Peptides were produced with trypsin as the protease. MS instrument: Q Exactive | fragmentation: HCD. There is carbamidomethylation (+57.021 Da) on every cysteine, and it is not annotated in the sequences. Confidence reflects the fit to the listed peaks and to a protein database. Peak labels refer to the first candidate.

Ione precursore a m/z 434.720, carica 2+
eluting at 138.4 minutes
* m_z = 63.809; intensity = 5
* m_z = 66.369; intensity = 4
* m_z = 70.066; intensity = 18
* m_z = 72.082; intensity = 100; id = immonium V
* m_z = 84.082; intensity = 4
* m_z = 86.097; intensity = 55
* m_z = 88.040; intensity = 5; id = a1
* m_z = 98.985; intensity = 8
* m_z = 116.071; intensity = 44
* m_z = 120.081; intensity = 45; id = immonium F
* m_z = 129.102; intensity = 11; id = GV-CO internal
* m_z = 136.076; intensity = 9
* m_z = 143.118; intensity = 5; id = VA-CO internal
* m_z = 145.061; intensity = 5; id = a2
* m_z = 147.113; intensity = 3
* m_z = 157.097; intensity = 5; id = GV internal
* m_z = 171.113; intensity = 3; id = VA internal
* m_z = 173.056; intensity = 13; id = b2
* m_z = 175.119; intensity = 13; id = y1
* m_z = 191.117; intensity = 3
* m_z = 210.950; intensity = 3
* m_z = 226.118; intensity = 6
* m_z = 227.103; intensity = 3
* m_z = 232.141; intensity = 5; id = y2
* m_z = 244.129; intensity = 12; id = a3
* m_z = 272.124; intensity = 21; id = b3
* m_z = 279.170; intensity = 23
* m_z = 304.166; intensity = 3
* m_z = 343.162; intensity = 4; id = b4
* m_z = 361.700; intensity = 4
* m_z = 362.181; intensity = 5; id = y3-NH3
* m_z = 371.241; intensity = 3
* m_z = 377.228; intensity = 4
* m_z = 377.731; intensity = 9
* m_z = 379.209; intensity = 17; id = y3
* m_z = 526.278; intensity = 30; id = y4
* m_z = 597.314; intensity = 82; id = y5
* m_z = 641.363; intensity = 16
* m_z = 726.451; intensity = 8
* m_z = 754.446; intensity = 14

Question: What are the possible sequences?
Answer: {"N(+0.98)GVAFFGR": 0.99}